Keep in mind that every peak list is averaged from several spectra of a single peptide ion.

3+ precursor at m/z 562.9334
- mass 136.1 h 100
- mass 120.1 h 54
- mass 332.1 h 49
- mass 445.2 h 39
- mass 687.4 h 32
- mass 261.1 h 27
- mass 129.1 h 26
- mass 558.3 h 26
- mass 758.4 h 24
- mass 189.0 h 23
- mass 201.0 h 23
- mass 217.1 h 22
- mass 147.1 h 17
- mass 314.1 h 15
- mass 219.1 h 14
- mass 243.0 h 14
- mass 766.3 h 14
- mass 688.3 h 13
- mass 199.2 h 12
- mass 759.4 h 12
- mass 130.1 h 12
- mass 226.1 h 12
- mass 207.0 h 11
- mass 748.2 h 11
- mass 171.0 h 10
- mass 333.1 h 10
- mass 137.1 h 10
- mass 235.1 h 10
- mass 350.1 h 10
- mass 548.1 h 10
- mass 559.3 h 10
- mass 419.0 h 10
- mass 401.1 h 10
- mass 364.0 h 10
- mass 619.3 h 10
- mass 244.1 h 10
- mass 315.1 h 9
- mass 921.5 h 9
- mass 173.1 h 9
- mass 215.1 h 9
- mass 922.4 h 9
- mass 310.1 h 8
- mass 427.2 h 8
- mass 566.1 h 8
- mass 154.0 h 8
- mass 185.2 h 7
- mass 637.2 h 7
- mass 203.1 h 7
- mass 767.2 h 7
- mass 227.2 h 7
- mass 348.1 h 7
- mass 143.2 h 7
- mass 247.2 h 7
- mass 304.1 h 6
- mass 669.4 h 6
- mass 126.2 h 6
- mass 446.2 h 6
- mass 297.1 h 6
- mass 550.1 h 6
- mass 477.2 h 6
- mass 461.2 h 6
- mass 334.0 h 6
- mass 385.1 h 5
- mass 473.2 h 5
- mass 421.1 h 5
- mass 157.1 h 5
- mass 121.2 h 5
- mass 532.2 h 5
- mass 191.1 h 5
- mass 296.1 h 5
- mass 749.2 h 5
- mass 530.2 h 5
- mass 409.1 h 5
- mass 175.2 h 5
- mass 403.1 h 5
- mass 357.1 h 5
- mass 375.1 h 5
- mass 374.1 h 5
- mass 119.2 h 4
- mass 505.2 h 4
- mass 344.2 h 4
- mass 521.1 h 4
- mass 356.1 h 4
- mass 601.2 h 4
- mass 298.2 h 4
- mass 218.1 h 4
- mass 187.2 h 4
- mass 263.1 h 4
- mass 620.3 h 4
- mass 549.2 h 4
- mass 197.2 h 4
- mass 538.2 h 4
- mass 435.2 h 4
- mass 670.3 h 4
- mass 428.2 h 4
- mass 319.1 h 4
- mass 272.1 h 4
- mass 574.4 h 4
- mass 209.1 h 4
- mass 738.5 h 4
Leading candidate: SESDFAEYAELIANK
Reliability: 0.99
Alternative assignments: none close
Chemical formula: C74H111N17O28; Calculated mass: 1685.7784 Da; Share of listed intensity explained: 53%
Fragment annotation: y1 at 147.1; y2 at 261.1; y3 at 332.1; y4 at 445.2; y5 at 558.3; y6 at 687.4; y7 at 758.4; y8 at 921.5; y8^2 at 461.2; b2 at 217.1; b3 at 304.1; b4 at 419.0; b5 at 566.1; b6 at 637.2; b7 at 766.3; y3-H2O at 314.1; b4-H2O at 401.1; b5-H2O at 548.1; b6-H2O at 619.3; a2 at 189.0; imm(F) at 120.1; imm(Y) at 136.1; y4 isotope at 446.2; b5-H2O isotope at 549.2; y5 isotope at 559.3; b6-H2O isotope at 620.3; y6 isotope at 688.3; y7 isotope at 759.4; b7 isotope at 767.2

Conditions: The origin of the sample is Zea mays. The method of fragmentation was HCD. Fragment tolerance: 0.5 m/z.